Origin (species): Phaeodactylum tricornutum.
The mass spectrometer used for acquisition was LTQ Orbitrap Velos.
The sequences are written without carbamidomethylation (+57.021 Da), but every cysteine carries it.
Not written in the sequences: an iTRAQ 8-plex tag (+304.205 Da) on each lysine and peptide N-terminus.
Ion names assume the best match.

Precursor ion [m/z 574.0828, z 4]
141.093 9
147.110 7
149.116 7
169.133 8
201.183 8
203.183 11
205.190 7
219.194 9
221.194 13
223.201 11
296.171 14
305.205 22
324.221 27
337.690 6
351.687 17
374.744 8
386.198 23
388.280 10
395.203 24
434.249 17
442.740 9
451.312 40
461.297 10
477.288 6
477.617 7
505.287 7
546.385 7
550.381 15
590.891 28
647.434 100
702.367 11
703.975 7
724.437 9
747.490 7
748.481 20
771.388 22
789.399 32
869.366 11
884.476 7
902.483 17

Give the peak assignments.
* 451.312 = y1
* 550.381 = y2
* 647.434 = y3
* 324.221 = y3^2+
* 748.481 = y4
* 374.744 = y4^2+
* 590.891 = y5^2+
* 703.975 = y7^2+
* 747.490 = y8^2+
* 434.249 = b1
* 505.287 = b2
* 702.367 = b4-H3PO4
* 789.399 = b5-H3PO4
* 869.366 = b5-H2O
* 902.483 = b6-H3PO4
* 724.437 = b8-H3PO4^2+
* 477.288 = a2
* 546.385 = LK internal
* 305.205 = cleaved tag

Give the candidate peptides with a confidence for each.
EAS(+79.97)QSLLKTPVK
Chance of being right: 95%

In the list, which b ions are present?
b1 and b2.

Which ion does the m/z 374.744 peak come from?
It is y4^2+ at m/z 374.744: the last 4 residues (TPVK), charge 2+.

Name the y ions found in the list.
y1, y2, y3, y4, y5, y7 and y8.

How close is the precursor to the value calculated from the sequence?
From the calculated m/z, 574.0878, an error of -8.8 ppm follows.